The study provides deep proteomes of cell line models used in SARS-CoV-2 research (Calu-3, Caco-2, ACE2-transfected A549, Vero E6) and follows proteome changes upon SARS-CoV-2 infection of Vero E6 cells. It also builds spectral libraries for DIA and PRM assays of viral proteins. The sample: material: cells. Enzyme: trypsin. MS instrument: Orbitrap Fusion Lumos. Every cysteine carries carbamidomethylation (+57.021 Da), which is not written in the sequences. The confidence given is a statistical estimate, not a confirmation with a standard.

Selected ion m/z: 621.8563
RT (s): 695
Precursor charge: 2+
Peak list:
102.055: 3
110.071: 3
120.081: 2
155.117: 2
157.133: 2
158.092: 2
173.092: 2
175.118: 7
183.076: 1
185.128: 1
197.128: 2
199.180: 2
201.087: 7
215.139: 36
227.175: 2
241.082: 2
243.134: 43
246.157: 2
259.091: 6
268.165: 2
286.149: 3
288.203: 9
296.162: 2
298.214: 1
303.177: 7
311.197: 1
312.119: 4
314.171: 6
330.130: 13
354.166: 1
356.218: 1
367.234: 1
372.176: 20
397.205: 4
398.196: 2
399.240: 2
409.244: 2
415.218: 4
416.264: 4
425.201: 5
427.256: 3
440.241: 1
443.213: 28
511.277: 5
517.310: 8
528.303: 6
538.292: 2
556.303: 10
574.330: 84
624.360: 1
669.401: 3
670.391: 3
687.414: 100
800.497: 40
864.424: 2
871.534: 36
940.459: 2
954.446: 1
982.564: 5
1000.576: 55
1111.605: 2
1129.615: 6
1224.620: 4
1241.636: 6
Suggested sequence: LEEAILGTIGAR (confidence 99%)
Mods: none
Chemical formula: C54H95N15O18
Theoretical neutral mass: 1241.6980 Da
Explained intensity: 89%
Bond coverage: 11 of 11
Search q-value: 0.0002
Residues the ladder does not order: none
Fragment assignments: 102.055 (imm. E); 157.133 (internal AI-CO); 158.092 (y1-NH3); 173.092 (internal EA-CO); 175.118 (y1); 183.076 (internal EA-H2O); 185.128 (internal AI); 199.180 (internal IL-CO); 201.087 (internal EA); 215.139 (a2); 227.175 (internal IL); 241.082 (internal EE-H2O); 243.134 (b2); 246.157 (y2); 259.091 (internal EE); 286.149 (y3-NH3); 296.162 (internal EAI-H2O); 298.214 (internal AIL); 303.177 (y3); 312.119 (internal EEA-H2O); 314.171 (internal EAI); 330.130 (internal EEA); 354.166 (b3-H2O); 372.176 (b3); 415.218 (a4); 416.264 (y4); 425.201 (b4-H2O); 427.256 (internal EAIL); 443.213 (b4); 517.310 (y5); 538.292 (b5-H2O); 574.330 (y6); 669.401 (y7-H2O); 670.391 (y7-NH3); 687.414 (y7); 800.497 (y8); 871.534 (y9); 982.564 (y10-H2O); 1000.576 (y10); 1111.605 (y11-H2O); 1129.615 (y11)